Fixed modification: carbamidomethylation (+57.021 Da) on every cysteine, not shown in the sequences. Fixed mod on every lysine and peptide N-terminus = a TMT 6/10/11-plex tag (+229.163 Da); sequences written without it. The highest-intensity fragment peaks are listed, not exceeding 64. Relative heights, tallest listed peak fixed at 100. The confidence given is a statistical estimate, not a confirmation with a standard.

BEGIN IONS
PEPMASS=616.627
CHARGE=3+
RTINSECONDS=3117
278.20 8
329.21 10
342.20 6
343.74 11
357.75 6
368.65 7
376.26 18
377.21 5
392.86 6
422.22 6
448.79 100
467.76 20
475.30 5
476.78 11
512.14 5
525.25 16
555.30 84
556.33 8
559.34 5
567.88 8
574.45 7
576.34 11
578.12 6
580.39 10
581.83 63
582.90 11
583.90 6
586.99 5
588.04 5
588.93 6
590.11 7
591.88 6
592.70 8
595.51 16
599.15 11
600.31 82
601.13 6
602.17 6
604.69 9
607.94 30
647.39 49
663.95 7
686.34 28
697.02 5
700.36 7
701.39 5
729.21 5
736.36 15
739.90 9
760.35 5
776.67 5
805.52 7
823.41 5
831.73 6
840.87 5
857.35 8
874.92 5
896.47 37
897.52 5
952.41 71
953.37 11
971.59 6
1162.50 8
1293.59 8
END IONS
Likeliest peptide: CSVCSEPIMPEPGR (99%)
Monoisotopic mass: 1846.8579 Da; Matched intensity: 58%; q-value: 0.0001; Organism: Homo sapiens
Assignments: y5²⁺ (278.20) | y3 (329.21) | y6²⁺ (343.74) | y8²⁺ (448.79) | b6²⁺ (476.78) | b7²⁺ (525.25) | y5 (555.30) | y5 M+1 (556.33) | b3 (576.34) | b8²⁺ (581.83) | b9²⁺ (647.39) | y6 (686.34) | b4 (736.36) | b11²⁺ (760.35) | b5 (823.41) | y8 (896.47) | y8 M+1 (897.52) | b6 (952.41) | b6 M+1 (953.37) | b8 (1162.50) | b9 (1293.59)

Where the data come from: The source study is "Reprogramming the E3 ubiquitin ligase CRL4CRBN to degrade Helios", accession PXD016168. This one is from Homo sapiens. Recorded for this sample: run type: fraction series; strain: Jurkat; material: cells; health: T-cell acute lymphoblastic leukemia cell line; time: 4 hours; tmt channels: vehicle (DMSO) x3, ALV1 1 µM, ALV2 1 µM; fraction: 3. Peptides were produced with trypsin as the protease. The mass spectrometer used was Orbitrap Fusion Lumos, with CID as the fragmentation method. Fragment m/z values are accurate only to about 0.5.